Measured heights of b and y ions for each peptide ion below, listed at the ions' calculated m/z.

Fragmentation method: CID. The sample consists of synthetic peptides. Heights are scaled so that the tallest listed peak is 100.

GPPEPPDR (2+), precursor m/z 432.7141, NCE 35
710.347 (int. 100) y6
484.251 (int. 55) y4
381.177 (int. 38) b4
355.677 (int. 29) y6(2+)
155.081 (int. 22) b2
613.294 (int. 10) y5
252.134 (int. 4) b3
404.203 (int. 3) y7(2+)
690.309 (int. 2) b7
175.119 (int. 2) y1
387.199 (int. 1) y3
478.230 (int. 1) b5
290.146 (int. 1) y2
575.282 (int. 1) b6
242.629 (int. 1) y4(2+)
807.400 (int. 1) y7

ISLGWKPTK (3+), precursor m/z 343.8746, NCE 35
458.766 (int. 100) y8(2+)
415.250 (int. 25) y7(2+)
358.708 (int. 7) y6(2+)
201.123 (int. 6) b2
173.110 (int. 5) y3(2+)
716.409 (int. 1) y6
147.113 (int. 1) y1
330.197 (int. 1) y5(2+)
557.308 (int. 1) b5
473.308 (int. 1) y4
248.160 (int. 1) y2
442.255 (int. 1) b8(2+)
659.388 (int. 1) y5
685.403 (int. 1) b6
371.229 (int. 1) b4
314.207 (int. 1) b3
237.158 (int. 1) y4(2+)
345.213 (int. 1) y3
782.456 (int. 1) b7

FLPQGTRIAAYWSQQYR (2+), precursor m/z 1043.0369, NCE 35
912.961 (int. 100) y15(2+)
913.525 (int. 100) b8
1172.548 (int. 79) y9
1285.632 (int. 60) y10
800.405 (int. 49) y13(2+)
800.441 (int. 49) b7
1101.511 (int. 46) y8
867.411 (int. 41) y6
1030.474 (int. 37) y7
1218.663 (int. 33) b11
1404.742 (int. 31) b12
1910.955 (int. 26) b16
681.331 (int. 24) y5
984.562 (int. 21) b9
1619.833 (int. 16) b14
1491.774 (int. 13) b13
1055.600 (int. 13) b10
969.503 (int. 12) y16(2+)
721.370 (int. 11) y11(2+)
594.299 (int. 10) y4
1747.891 (int. 9) b15
874.449 (int. 6) b15(2+)
466.241 (int. 5) y3
771.894 (int. 5) y12(2+)
338.182 (int. 4) y2
864.434 (int. 4) y14(2+)
1441.734 (int. 3) y11
955.981 (int. 2) b16(2+)
746.391 (int. 2) b13(2+)
543.293 (int. 2) b5
644.340 (int. 2) b6
810.420 (int. 2) b14(2+)
1824.914 (int. 2) y15
486.271 (int. 1) b4
528.303 (int. 1) b10(2+)
702.875 (int. 1) b12(2+)
358.213 (int. 1) b3
586.778 (int. 1) y9(2+)
1542.781 (int. 1) y12
643.320 (int. 1) y10(2+)
1599.803 (int. 1) y13
551.259 (int. 1) y8(2+)
457.266 (int. 1) b8(2+)
1727.861 (int. 1) y14
1937.998 (int. 1) y16

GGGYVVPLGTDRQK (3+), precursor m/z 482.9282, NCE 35
556.825 (int. 100) y10(2+)
507.291 (int. 44) y9(2+)
666.867 (int. 40) y12(2+)
638.356 (int. 20) y11(2+)
335.135 (int. 17) b4
434.203 (int. 15) b5
533.272 (int. 2) b6
172.072 (int. 1) b3
324.177 (int. 1) y5(2+)
409.230 (int. 1) y7(2+)
216.140 (int. 1) y3(2+)
431.272 (int. 1) y3
695.378 (int. 1) y13(2+)
647.347 (int. 1) y5
704.369 (int. 1) y6
352.688 (int. 1) y6(2+)
546.299 (int. 1) y4
630.325 (int. 1) b7
800.430 (int. 1) b9
273.653 (int. 1) y4(2+)
914.505 (int. 1) y8
275.171 (int. 1) y2
147.113 (int. 1) y1
817.453 (int. 1) y7
1016.505 (int. 1) b11
743.409 (int. 1) b8
138.089 (int. 1) y2(2+)
1112.642 (int. 1) y10

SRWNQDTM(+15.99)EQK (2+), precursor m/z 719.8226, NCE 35
787.348 (int. 100) b6
652.297 (int. 68) y5
1164.474 (int. 37) b9
672.321 (int. 18) b5
1292.532 (int. 15) b10
888.396 (int. 15) b7
275.171 (int. 12) y2
1035.431 (int. 12) b8
544.263 (int. 10) b4
551.249 (int. 7) y4
1195.505 (int. 5) y9
767.324 (int. 5) y6
582.741 (int. 4) b9(2+)
244.140 (int. 4) b2
404.214 (int. 3) y3
646.770 (int. 3) b10(2+)
1009.425 (int. 3) y8
895.383 (int. 3) y7
430.220 (int. 2) b3
676.307 (int. 2) y10(2+)
518.219 (int. 1) b8(2+)
384.166 (int. 1) y6(2+)
598.256 (int. 1) y9(2+)
394.178 (int. 1) b6(2+)
1351.606 (int. 1) y10
448.195 (int. 1) y7(2+)

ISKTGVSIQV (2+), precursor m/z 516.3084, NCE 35
457.769 (int. 100) b9(2+)
586.356 (int. 65) b6
786.472 (int. 47) b8
246.145 (int. 31) y2
446.261 (int. 28) y4
831.493 (int. 27) y8
329.218 (int. 25) b3
703.398 (int. 18) y7
918.525 (int. 16) y9
201.123 (int. 12) b2
914.531 (int. 10) b9
673.388 (int. 9) b7
430.266 (int. 5) b4
359.229 (int. 5) y3
487.287 (int. 4) b5
393.740 (int. 3) b8(2+)
545.329 (int. 3) y5
459.766 (int. 3) y9(2+)
602.351 (int. 3) y6
416.250 (int. 1) y8(2+)
244.147 (int. 1) b5(2+)
337.198 (int. 1) b7(2+)

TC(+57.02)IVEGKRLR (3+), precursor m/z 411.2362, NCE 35
485.811 (int. 100) y8(2+)
429.269 (int. 22) y7(2+)
262.086 (int. 13) b2
565.827 (int. 12) y9(2+)
315.214 (int. 6) y5(2+)
375.170 (int. 3) b3
379.735 (int. 2) y6(2+)
175.119 (int. 2) y1
474.238 (int. 1) b4
603.281 (int. 1) b5
529.295 (int. 1) b9(2+)
572.399 (int. 1) y4
222.656 (int. 1) y3(2+)
444.304 (int. 1) y3
472.753 (int. 1) b8(2+)
286.703 (int. 1) y4(2+)
288.203 (int. 1) y2
788.397 (int. 1) b7
629.421 (int. 1) y5
758.463 (int. 1) y6
857.532 (int. 1) y7
944.498 (int. 1) b8

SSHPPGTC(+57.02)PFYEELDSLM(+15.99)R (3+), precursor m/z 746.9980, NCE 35
637.297 (int. 100) y5
801.848 (int. 75) b14(2+)
859.362 (int. 64) b15(2+)
616.264 (int. 50) b11(2+)
1008.467 (int. 46) y8
522.270 (int. 45) y4
879.424 (int. 42) y7
708.329 (int. 41) y11(2+)
680.785 (int. 31) b12(2+)
824.336 (int. 29) b8
788.345 (int. 23) y12(2+)
964.432 (int. 22) y16(2+)
1171.530 (int. 20) y9
902.878 (int. 18) b16(2+)
1068.457 (int. 17) b10
959.420 (int. 17) b17(2+)
586.269 (int. 15) y9(2+)
534.732 (int. 13) b10(2+)
322.154 (int. 12) y2
1032.938 (int. 12) b18(2+)
1032.961 (int. 12) y17(2+)
664.305 (int. 11) b7
435.238 (int. 9) y3
1231.520 (int. 9) b11
921.388 (int. 6) b9
312.130 (int. 5) b3
375.694 (int. 4) y6(2+)
563.257 (int. 4) b6
838.868 (int. 4) y13(2+)
1360.563 (int. 4) b12
1318.598 (int. 4) y10
506.236 (int. 4) b5
440.216 (int. 3) y7(2+)
1076.477 (int. 3) y18(2+)
461.198 (int. 3) b9(2+)
409.183 (int. 3) b4
1415.651 (int. 2) y11
750.381 (int. 2) y6
867.379 (int. 2) y14(2+)
1489.605 (int. 2) b13
319.152 (int. 1) y5(2+)
282.132 (int. 1) b6(2+)
218.123 (int. 1) y3(2+)

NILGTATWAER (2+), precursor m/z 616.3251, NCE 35
1004.516 (int. 100) y9
891.432 (int. 81) y8
341.218 (int. 28) b3
662.326 (int. 26) y5
502.762 (int. 23) y9(2+)
228.134 (int. 22) b2
733.363 (int. 19) y6
834.410 (int. 17) y7
561.278 (int. 14) y4
570.325 (int. 12) b6
375.199 (int. 10) y3
398.240 (int. 8) b4
928.489 (int. 8) b9
304.162 (int. 7) y2
671.372 (int. 7) b7
499.287 (int. 7) b5
559.304 (int. 4) y10(2+)
857.452 (int. 4) b8
1057.531 (int. 4) b10
446.220 (int. 1) y8(2+)
331.666 (int. 1) y5(2+)
417.709 (int. 1) y7(2+)
175.119 (int. 1) y1
1117.600 (int. 1) y10